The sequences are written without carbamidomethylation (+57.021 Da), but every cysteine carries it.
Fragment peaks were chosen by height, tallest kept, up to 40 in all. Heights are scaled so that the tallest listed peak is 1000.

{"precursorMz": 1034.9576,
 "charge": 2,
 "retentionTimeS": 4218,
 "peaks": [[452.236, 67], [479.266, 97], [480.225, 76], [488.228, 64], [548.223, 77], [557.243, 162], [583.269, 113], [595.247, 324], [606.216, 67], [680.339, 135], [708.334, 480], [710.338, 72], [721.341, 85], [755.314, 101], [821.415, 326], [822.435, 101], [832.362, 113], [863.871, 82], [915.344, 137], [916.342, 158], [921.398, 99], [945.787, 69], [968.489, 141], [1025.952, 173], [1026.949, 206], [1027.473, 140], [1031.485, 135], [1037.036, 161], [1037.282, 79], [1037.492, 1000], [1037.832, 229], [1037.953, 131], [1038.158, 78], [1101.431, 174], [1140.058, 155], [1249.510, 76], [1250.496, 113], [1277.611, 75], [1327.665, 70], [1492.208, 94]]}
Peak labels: 583.269: y4; 755.314: y6 +GD; 915.344: y7 +C; 1101.431: y8 +W; 863.871: y13^2+; 921.398: y14^2+ +D; 480.225: b4; 595.247: b5 +D; 708.334: b6 +I; 821.415: b7 +I; 968.489: b8 +F; 680.339: a6; 1025.952: parent-18^2+; 479.266: int HDII; 916.342: y7 M+1
Best match: INDHDIIFWCGDMNYR, probability 99%
Mods: only the fixed ones | Elemental formula: C91H129N25O27S2 | Calculated monoisotopic mass: 2067.8931 Da | Mass error: +3.6 ppm | Cleavages seen: 10 of 15 | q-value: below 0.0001 | Precursor neutral mass: 2067.901 Da | Order not fixed by the main ion series: I1-N2, G11-D12, M13-R16

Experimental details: Derived from Adineta vaga. Proteolytic enzyme: trypsin. Instrument used: timsTOF Pro.